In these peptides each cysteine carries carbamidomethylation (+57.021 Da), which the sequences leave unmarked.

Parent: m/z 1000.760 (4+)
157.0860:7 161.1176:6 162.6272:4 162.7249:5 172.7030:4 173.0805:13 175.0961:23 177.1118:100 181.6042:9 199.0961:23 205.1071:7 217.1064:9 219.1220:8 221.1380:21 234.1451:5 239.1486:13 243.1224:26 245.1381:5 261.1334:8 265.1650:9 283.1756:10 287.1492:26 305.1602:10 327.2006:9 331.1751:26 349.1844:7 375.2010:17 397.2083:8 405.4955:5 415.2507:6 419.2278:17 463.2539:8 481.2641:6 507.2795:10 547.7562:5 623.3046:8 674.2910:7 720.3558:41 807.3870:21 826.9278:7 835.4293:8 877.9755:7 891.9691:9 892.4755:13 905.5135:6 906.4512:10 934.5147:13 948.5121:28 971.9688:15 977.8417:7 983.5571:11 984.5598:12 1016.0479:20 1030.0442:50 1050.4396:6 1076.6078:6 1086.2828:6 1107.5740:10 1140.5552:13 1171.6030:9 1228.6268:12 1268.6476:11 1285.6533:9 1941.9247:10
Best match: RAGYGPRWTVQPAGATLLYPGQNNYKAYVSPPEYSK (90%)
Calculated mass: 3999.0068 Da | Intensity explained: 31% | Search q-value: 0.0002 | From protein: Chorion protein S19 (Cp19, P07186) | Protein positions: 101-136 | Residues the ladder does not order: R1-T9, V10-T16, P20-Y25, P32-E33, S35-K36
Fragment matches: 234.1451 (y2), 349.1844 (b9^3+), 397.2083 (y3), 623.3046 (y5), 674.2910 (int. PGQNNY), 720.3558 (y6), 807.3870 (y7), 826.9278 (b16-NH3^2+), 835.4293 (b16^2+), 891.9691 (b17^2+), 892.4755 (b17^2+ iso1), 906.4512 (y8), 948.5121 (b18^2+), 977.8417 (b27^3+), 1030.0442 (b19^2+), 1140.5552 (y10), 1268.6476 (y11), 1941.9247 (y17)

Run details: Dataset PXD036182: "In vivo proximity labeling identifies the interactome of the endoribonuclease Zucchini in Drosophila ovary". The sample analysed here came from Drosophila melanogaster. Sample conditions: material: ovary; extract: streptavidin-enriched biotinylated peptides. The proteins were cleaved with trypsin. Fragmentation: HCD; instrument: Orbitrap Eclipse.